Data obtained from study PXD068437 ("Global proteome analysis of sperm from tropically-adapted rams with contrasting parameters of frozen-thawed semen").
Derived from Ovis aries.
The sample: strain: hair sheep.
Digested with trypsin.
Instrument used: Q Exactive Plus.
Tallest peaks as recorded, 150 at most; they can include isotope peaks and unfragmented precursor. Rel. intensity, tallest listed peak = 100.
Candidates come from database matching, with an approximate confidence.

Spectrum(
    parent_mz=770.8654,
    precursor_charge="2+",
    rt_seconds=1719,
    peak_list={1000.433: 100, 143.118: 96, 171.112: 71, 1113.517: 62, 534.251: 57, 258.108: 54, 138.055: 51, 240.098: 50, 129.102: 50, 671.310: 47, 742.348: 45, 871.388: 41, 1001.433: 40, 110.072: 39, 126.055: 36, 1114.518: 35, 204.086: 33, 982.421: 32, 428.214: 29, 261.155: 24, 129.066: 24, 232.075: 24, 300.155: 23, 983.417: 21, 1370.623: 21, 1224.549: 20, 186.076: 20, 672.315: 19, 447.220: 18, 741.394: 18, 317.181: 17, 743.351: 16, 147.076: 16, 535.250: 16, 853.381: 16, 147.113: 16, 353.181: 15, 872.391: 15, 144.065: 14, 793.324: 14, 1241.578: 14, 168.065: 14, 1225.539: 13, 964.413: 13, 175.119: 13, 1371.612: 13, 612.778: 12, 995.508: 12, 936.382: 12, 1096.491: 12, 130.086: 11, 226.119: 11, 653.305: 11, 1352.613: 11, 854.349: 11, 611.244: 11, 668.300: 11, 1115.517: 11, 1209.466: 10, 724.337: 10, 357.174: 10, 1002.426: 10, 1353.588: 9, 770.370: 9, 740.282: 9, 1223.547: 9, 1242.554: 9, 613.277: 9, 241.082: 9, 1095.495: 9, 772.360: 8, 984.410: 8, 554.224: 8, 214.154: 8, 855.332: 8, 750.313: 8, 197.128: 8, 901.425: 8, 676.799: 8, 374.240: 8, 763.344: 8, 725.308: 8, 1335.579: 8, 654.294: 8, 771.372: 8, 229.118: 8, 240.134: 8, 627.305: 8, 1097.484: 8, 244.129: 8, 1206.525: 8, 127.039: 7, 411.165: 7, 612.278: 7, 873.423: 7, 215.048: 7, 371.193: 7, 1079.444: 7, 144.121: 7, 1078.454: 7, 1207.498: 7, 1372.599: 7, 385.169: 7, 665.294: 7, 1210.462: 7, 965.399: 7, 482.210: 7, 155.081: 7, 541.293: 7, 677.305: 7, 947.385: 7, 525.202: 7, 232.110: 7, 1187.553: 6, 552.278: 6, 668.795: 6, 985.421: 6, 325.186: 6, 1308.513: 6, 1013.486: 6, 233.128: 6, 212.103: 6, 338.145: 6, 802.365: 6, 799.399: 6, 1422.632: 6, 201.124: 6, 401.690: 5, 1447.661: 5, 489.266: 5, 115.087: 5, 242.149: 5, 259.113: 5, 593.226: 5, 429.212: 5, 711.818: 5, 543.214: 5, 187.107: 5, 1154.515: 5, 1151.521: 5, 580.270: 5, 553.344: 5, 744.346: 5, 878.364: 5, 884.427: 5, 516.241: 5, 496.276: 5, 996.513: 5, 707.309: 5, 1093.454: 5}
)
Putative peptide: AVEQIEEAHSGENK (high, 99%)
Bond coverage: 11 of 13
Neutral mass: 1539.716 Da
Ions assigned:
- 110.07: imm. H
- 129.10: y_1-H2O
- 130.09: y_1-NH3
- 143.12: a_2
- 144.12: a_2 isotope
- 147.11: y_1
- 171.11: b_2
- 201.12: internal-VE-CO
- 214.15: internal-QI-CO
- 229.12: internal-VE
- 240.10: internal-EQ-H2O
- 242.15: internal-QI
- 244.13: y_2-NH3
- 258.11: internal-EQ
- 259.11: internal-EQ isotope
- 261.16: y_2
- 300.16: b_3
- 338.15: internal-EAH
- 353.18: internal-EQI-H2O
- 357.17: internal-VEQ
- 371.19: internal-EQI
- 411.17: internal-HSGE
- 428.21: b_4
- 429.21: y_4-H2O
- 447.22: y_4
- 516.24: y_5-H2O
- 534.25: y_5
- 535.25: y_5 isotope
- 541.29: b_5
- 612.78: y_11-NH3^2
- 613.28: y_11-NH3^2 isotope
- 671.31: y_6
- 672.32: y_6 isotope
- 724.34: y_7-H2O
- 742.35: y_7
- 743.35: y_7 isotope
- 871.39: y_8
- 872.39: y_8 isotope
- 982.42: y_9-H2O
- 983.42: y_9-H2O isotope
- 1000.43: y_9
- 1001.43: y_9 isotope
- 1096.49: y_10-NH3
- 1113.52: y_10
- 1114.52: y_10 isotope
- 1115.52: y_10 2nd isotope
- 1224.55: y_11-NH3
- 1241.58: y_11
- 1352.61: y_12-H2O
- 1353.59: y_12-NH3
- 1370.62: y_12
Likely interfering peptide: AC[Carbamidomethyl]VSDEDC[Carbamidomethyl]NDNLK, charge 2, m/z 770.30; its peaks: b_2 232.08, y_3 374.24, y_4 489.27, y_6 763.34, y_7 878.36, y_10 1209.47